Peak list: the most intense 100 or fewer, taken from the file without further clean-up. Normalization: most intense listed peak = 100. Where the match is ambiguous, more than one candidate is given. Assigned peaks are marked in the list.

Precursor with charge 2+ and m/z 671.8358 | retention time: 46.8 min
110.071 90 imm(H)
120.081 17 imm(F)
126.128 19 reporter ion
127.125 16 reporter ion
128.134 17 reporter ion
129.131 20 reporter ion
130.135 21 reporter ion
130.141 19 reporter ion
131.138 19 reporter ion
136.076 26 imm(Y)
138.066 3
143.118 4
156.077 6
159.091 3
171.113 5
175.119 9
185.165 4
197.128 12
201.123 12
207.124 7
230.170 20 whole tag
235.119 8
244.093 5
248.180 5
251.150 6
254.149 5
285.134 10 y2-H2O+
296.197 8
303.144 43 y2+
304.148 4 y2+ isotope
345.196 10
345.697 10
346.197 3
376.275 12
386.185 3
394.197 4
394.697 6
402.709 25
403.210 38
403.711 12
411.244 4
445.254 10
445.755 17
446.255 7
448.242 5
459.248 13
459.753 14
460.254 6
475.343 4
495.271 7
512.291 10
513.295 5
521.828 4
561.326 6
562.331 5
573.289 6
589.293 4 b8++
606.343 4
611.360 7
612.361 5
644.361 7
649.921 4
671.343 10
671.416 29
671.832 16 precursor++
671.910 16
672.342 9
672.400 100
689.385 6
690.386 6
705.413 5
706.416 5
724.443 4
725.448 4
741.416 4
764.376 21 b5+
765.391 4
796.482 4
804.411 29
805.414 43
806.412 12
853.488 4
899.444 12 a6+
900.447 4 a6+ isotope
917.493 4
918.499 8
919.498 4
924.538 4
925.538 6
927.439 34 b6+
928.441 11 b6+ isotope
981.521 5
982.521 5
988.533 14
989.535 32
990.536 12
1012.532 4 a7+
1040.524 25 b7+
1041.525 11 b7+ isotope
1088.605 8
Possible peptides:
1. [TMT6plex]-NDTFGYLHF	0.99
Modifications: a TMT 6/10/11-plex tag on the N-terminus; Formula: C61[13C]4H88N13[15N]O17; Theoretical neutral mass: 1341.6556 Da; Intensity explained: 38%; Precursor neutral mass: 1341.657 Da; Cleavage: one end was not made by the enzyme

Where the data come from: Species of origin: Oceanidesulfovibrio marinus. The sample: run type: fraction series; strain: CS1; material: cells. Proteins were digested with trypsin. The peptide ions were fragmented by HCD; the mass spectrometer was Q Exactive Plus.